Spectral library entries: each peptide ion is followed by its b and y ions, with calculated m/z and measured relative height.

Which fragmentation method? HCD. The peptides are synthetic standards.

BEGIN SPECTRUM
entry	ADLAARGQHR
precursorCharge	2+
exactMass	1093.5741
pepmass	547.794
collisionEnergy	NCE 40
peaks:
175.119, Intensität 62.01 y(1)
187.071, Intensität 8.00 b(2)
300.155, Intensität 18.01 b(3)
312.178, Intensität 5.00 y(2)
327.183, Intensität 2.00 y(5) 2+
362.702, Intensität 1.00 y(6) 2+
371.193, Intensität 5.00 b(4)
398.220, Intensität 2.00 y(7) 2+
440.236, Intensität 2.00 y(3)
442.230, Intensität 2.00 b(5)
454.762, Intensität 100.00 y(8) 2+
460.738, Intensität 2.00 b(9) 2+
497.258, Intensität 18.99 y(4)
512.276, Intensität 2.00 y(9) 2+
598.331, Intensität 5.00 b(6)
655.352, Intensität 2.00 b(7)
783.411, Intensität 10.00 b(8)
920.470, Intensität 13.00 b(9)
END SPECTRUM

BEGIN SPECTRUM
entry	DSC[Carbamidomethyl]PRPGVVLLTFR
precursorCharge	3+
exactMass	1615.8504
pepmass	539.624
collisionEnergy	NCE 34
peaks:
175.119, Intensität 12.00 y(1)
203.066, Intensität 8.00 b(2)
268.663, Intensität 2.00 y(4) 2+
322.187, Intensität 6.00 y(2)
325.205, Intensität 1.00 y(5) 2+
363.097, Intensität 5.00 b(3)
423.235, Intensität 31.01 y(3)
435.200, Intensität 5.00 b(8) 2+
484.735, Intensität 4.00 b(9) 2+
501.311, Intensität 2.00 y(9) 2+
536.319, Intensität 42.99 y(4)
579.361, Intensität 3.00 y(10) 2+
616.251, Intensität 2.00 b(5)
627.888, Intensität 100.00 y(11) 2+
649.403, Intensität 32.01 y(5)
707.903, Intensität 27.00 y(12) 2+
748.472, Intensität 6.00 y(6)
751.419, Intensität 1.00 y(13) 2+
770.325, Intensität 4.00 b(7)
869.393, Intensität 14.00 b(8)
968.462, Intensität 10.00 b(9)
1001.614, Intensität 5.00 y(9)
1081.546, Intensität 3.00 b(10)
END SPECTRUM

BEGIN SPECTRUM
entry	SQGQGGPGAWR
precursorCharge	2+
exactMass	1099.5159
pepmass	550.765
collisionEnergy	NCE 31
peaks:
175.119, Intensität 9.00 y(1)
216.098, Intensität 54.00 b(2)
273.119, Intensität 13.00 b(3)
293.658, Intensität 4.00 y(5) 2+
361.198, Intensität 14.00 y(2)
401.178, Intensität 4.00 b(4)
414.709, Intensität 1.00 y(8) 2+
432.235, Intensität 4.00 y(3)
458.199, Intensität 1.00 b(5)
489.257, Intensität 4.00 y(4)
586.310, Intensität 31.01 y(5)
643.331, Intensität 23.00 y(6)
700.353, Intensität 73.00 y(7)
828.411, Intensität 15.00 y(8)
885.433, Intensität 100.00 y(9)
END SPECTRUM

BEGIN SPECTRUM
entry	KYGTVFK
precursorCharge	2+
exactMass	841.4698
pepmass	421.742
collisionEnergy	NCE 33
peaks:
147.113, Intensität 69.25 y(1)
276.163, Intensität 12.82 y(5) 2+
292.166, Intensität 7.69 b(2)
294.181, Intensität 100.00 y(2)
349.187, Intensität 5.13 b(3)
450.235, Intensität 5.13 b(4)
494.297, Intensität 10.26 y(4)
549.303, Intensität 12.82 b(5)
551.319, Intensität 58.99 y(5)
696.372, Intensität 10.26 b(6)
714.382, Intensität 92.36 y(6)
END SPECTRUM

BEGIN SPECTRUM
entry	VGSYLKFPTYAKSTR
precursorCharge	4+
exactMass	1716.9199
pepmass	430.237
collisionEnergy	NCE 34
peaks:
157.097, Intensität 10.00 b(2)
175.119, Intensität 17.00 y(1)
244.129, Intensität 4.00 b(3)
246.150, Intensität 9.00 y(4) 2+
276.167, Intensität 15.00 y(2)
281.669, Intensität 12.00 y(5) 2+
308.503, Intensität 3.00 y(8) 3+
363.199, Intensität 85.01 y(3)
400.224, Intensität 3.00 y(10) 3+
407.193, Intensität 1.00 b(4)
413.725, Intensität 15.00 y(7) 2+
437.919, Intensität 4.00 y(11) 3+
462.251, Intensität 100.00 y(8) 2+
491.294, Intensität 58.98 y(4)
515.277, Intensität 4.00 b(14) 3+
520.277, Intensität 2.00 b(5)
521.284, Intensität 10.00 y(13) 3+
535.785, Intensität 56.98 y(9) 2+
540.291, Intensität 25.00 y(14) 3+
562.331, Intensität 75.00 y(5)
599.833, Intensität 27.00 y(10) 2+
648.372, Intensität 1.00 b(6)
656.375, Intensität 13.00 y(11) 2+
678.372, Intensität 7.00 b(12) 2+
725.394, Intensität 46.00 y(6)
737.906, Intensität 4.00 y(12) 2+
795.440, Intensität 1.00 b(7)
826.442, Intensität 26.00 y(7)
923.495, Intensität 58.98 y(8)
1070.563, Intensität 13.00 y(9)
END SPECTRUM

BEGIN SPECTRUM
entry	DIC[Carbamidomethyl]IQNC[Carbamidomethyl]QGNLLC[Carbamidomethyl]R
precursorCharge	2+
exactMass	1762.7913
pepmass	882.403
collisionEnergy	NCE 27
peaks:
175.119, Intensität 15.00 y(1)
229.118, Intensität 11.00 b(2)
335.150, Intensität 52.00 y(2)
389.149, Intensität 100.00 b(3)
448.234, Intensität 43.99 y(3)
502.233, Intensität 23.00 b(4)
510.739, Intensität 1.00 y(8) 2+
561.318, Intensität 21.00 y(4)
630.292, Intensität 9.00 b(5)
631.790, Intensität 11.00 y(10) 2+
675.361, Intensität 12.00 y(5)
688.332, Intensität 8.00 y(11) 2+
732.382, Intensität 50.98 y(6)
744.334, Intensität 9.00 b(6)
768.347, Intensität 37.01 y(12) 2+
860.441, Intensität 32.01 y(7)
904.365, Intensität 9.00 b(7)
1020.471, Intensität 49.00 y(8)
1032.424, Intensität 3.00 b(8)
1089.445, Intensität 3.00 b(9)
1134.514, Intensität 83.01 y(9)
1203.488, Intensität 3.00 b(10)
1262.573, Intensität 83.98 y(10)
1316.572, Intensität 9.00 b(11)
1375.657, Intensität 23.00 y(11)
1429.656, Intensität 2.00 b(12)
1535.688, Intensität 3.00 y(12)
END SPECTRUM

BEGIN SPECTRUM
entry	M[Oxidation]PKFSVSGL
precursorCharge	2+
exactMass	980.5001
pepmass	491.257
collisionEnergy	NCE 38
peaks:
132.102, Intensität 100.00 y(1)
189.123, Intensität 79.00 y(2)
245.095, Intensität 5.00 b(2)
276.155, Intensität 12.00 y(3)
373.190, Intensität 8.00 b(3)
520.259, Intensität 9.00 b(4)
607.291, Intensität 14.00 b(5)
706.359, Intensität 7.00 b(6)
737.419, Intensität 1.00 y(7)
793.391, Intensität 2.00 b(7)
834.472, Intensität 2.00 y(8)
850.413, Intensität 2.00 b(8)
END SPECTRUM

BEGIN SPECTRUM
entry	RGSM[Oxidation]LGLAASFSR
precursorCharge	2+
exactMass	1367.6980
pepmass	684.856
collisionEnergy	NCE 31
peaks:
175.119, Intensität 100.00 y(1)
262.151, Intensität 14.06 y(2)
409.219, Intensität 9.38 y(3)
437.234, Intensität 15.62 b(9) 2+
480.750, Intensität 9.38 b(10) 2+
496.251, Intensität 9.38 y(4)
561.281, Intensität 7.81 b(5)
567.289, Intensität 7.81 y(5)
731.387, Intensität 21.88 b(7)
751.410, Intensität 9.38 y(7)
802.424, Intensität 17.19 b(8)
808.431, Intensität 32.81 y(8)
873.461, Intensität 25.00 b(9)
921.515, Intensität 23.44 y(9)
960.493, Intensität 23.44 b(10)
1107.562, Intensität 18.75 b(11)
1194.594, Intensität 21.88 b(12)
1212.604, Intensität 18.75 y(12)
END SPECTRUM

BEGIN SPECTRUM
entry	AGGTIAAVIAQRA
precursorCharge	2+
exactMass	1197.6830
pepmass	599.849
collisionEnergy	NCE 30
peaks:
129.066, Intensität 2.00 b(2)
186.087, Intensität 4.00 b(3)
246.156, Intensität 5.00 y(2)
287.135, Intensität 23.00 b(4)
374.215, Intensität 10.00 y(3)
400.219, Intensität 9.00 b(5)
445.252, Intensität 28.00 y(4)
471.256, Intensität 7.00 b(6)
542.293, Intensität 6.00 b(7)
558.336, Intensität 45.00 y(5)
641.362, Intensität 5.00 b(8)
657.404, Intensität 42.99 y(6)
728.441, Intensität 72.02 y(7)
754.446, Intensität 1.00 b(9)
799.478, Intensität 100.00 y(8)
912.562, Intensität 25.00 y(9)
1013.610, Intensität 1.00 y(10)
END SPECTRUM